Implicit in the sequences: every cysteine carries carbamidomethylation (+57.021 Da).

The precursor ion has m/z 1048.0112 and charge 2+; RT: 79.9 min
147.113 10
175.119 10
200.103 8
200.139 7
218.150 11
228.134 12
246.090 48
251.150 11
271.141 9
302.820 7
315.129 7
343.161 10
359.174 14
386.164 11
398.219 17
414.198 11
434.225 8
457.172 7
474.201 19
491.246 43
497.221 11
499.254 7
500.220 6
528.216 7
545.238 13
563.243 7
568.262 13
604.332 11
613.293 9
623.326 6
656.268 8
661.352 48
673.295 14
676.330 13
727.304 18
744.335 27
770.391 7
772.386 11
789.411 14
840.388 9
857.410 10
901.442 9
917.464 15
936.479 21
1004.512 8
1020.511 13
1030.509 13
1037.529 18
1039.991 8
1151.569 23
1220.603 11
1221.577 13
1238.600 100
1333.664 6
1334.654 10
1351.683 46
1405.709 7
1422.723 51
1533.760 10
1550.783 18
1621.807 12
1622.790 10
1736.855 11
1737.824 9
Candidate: MNLDAQAISNTFQGLGSEAK, 0.99
Modified residues: none
Theoretical neutral mass: 2094.0052 Da
Bonds covered: 17 of 19
Protein: Exocyst complex component 3-like protein 4 (Exoc3l4, Q6DIA2)
Position in protein: 606-625
Organism: Mus musculus
Neutral mass: 2094.008 Da
Annotation: 147.11 [y1], 218.15 [y2], 434.23 [y4], 491.25 [y5], 604.33 [y6], 661.35 [y7], 789.41 [y8], 936.48 [y9], 1037.53 [y10], 1151.57 [y11], 1238.60 [y12], 1351.68 [y13], 1422.72 [y14], 1550.78 [y15], 1621.81 [y16], 1736.86 [y17], 246.09 [b2], 359.17 [b3], 474.20 [b4], 545.24 [b5], 673.30 [b6], 744.34 [b7], 200.14 [y2-18], 772.39 [y8-17], 1221.58 [y12-17], 1333.66 [y13-18], 1334.65 [y13-17], 1533.76 [y15-17], 457.17 [b4-17], 528.22 [b5-17], 656.27 [b6-17], 727.30 [b7-17], 840.39 [b8-17], 200.10 [int(AQ)], 228.13 [int(NL)], 271.14 [int(AQA)], 315.13 [int(DAQ)], 343.16 [int(NLD)], 386.16 [int(DAQA)], 414.20 [int(NLDA)]

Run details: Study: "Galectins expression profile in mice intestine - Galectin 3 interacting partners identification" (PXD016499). Species of origin: Mus musculus. Recorded for this sample: strain: C57BL/6; material: jejunum enterocytes. Enzyme: trypsin. MS/MS fragmentation: HCD.